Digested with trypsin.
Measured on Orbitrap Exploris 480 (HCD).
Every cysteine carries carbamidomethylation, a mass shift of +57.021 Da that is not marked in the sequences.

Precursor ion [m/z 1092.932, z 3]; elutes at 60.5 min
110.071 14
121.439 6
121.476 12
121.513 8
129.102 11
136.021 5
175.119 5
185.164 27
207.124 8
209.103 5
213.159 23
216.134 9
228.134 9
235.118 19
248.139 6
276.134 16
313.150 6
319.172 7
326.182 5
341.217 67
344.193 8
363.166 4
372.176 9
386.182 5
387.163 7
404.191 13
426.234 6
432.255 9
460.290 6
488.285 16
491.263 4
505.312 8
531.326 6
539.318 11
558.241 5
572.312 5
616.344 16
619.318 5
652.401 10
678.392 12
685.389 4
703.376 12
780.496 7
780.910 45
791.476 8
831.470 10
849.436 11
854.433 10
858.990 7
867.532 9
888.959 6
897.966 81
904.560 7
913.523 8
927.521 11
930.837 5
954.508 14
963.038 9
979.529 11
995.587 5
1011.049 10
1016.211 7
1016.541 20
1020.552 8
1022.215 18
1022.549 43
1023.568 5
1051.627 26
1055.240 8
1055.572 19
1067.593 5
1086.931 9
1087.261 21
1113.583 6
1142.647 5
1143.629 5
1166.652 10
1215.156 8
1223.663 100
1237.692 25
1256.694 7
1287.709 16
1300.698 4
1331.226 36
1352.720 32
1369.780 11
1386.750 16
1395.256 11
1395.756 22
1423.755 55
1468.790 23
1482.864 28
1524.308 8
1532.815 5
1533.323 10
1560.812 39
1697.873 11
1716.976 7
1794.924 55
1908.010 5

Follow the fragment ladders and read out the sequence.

The precursor sits at m/z 1092.932 with charge 3+, so the neutral mass is 3275.774 Da.

y series, read from the C-terminus, beginning at water plus a proton (19.018):
y1 175.119: +156.101 = R
y3 319.172: +144.053 = a gap consistent with G + S
y4 432.255: +113.083 = L/I
y5 531.326: +99.071 = V
y6 678.392: +147.066 = F
y7 791.476: +113.084 = L/I
y8 904.560: +113.084 = L/I
y9 1051.627: +147.067 = F
y10 1166.652: +115.025 = D
y11 1237.692: +71.040 = A
y12 1352.720: +115.028 = D
y13 1423.755: +71.035 = A
y14 1560.812: +137.057 = H
y15 1697.873: +137.061 = H
y16 1794.924: +97.051 = P
y17 1908.010: +113.086 = L/I
Step from the final y ion to the whole peptide (MH+): 1368.77 = residues left unassigned

The b ladder begins at 1.007 (a proton) and is read from the N-terminus:
b2 213.159: +212.152 = a gap consistent with L/I + V
b3 341.217: +128.058 = Q
b4 488.285: +147.068 = F
b5 616.344: +128.059 = Q
b6 703.376: +87.032 = S
b7 831.470: +128.094 = K
b 1256.694: +425.224 = residues left unassigned
b 1369.780: +113.086 = L/I
b 1482.864: +113.084 = L/I
b 1716.976: +234.112 = a gap consistent with A + Y, or F + S, or H + P

That gives <gap 212.152>QFQSK<gap 425.224>LLPHHADADFLLFVL<gap 144.053>R; these steps do not settle the rest. L is written for L/I.

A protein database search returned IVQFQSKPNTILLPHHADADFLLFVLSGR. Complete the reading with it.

The gap of 212.152 is IV, calculated 212.152.
The gap of 425.224 is PNTI, calculated 425.227.
The gap of 144.053 is SG, calculated 144.053.
The peptide's calculated mass is 3275.782 Da.

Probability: 99%
Annotated peaks: y1 +R 175.12; y3 +SG 319.17; y4 +L 432.26; y5 +V 531.33; y6 +F 678.39; y7 +L 791.48; y8 +L 904.56; y9 +F 1051.63; y10 +D 1166.65; y11 +A 1237.69; y12 +D 1352.72; y13 +A 1423.76; y14 +H 1560.81; y14^2 780.91; y15 +H 1697.87; y15^2 849.44; y16 +P 1794.92; y16^2 897.97; y17 +L 1908.01; y17^2 954.51; y18^2 +L 1011.05; y19^2 +I 1067.59; y22^2 +PNT 1223.66; y23^2 +K 1287.71; y24^2 +S 1331.23; y25^2 +Q 1395.26; y26^2 +F 1468.79; y26^3 979.53; y27^2 +Q 1532.82; y27^3 1022.22; y28^3 +V 1055.24; b2 +IV 213.16; b3 +Q 341.22; b4 +F 488.29; b5 +Q 616.34; b6 +S 703.38; b7 +K 831.47; b10^2 +PNT 572.31; b11 +I 1256.69; b12 +L 1369.78; b12^2 685.39; b13 +L 1482.86; b15 +PH 1716.98; b15^2 858.99; b16^2 +H 927.52; b17^2 +A 963.04; b18^2 +D 1020.55; b20^2 +AD 1113.58; y16-18^2 888.96; y22-17^2 1215.16; y25-17^2 1386.75; y27-17^2 1524.31; a2 185.16; a4 460.29; precursor-18^3 1086.93; precursor-17^3 1087.26; int PH-28 207.12; int HA 209.10; int SK 216.13; int VQ 228.13; int PH 235.12; int QF-28 248.14; int QF 276.13; int PNT 313.15; int QSK-18 326.18; int QSK 344.19; int FQS 363.17; int PHH 372.18; int QFQ 404.19; int PNTI 426.23; int FQSK 491.26; int PNTIL 539.32; int PHHAD 558.24; int PNTILL 652.40; imm H 110.07; y27^3 M+1 1022.55; y28^3 M+1 1055.57; y25^2 M+1 1395.76; y27^2 M+1 1533.32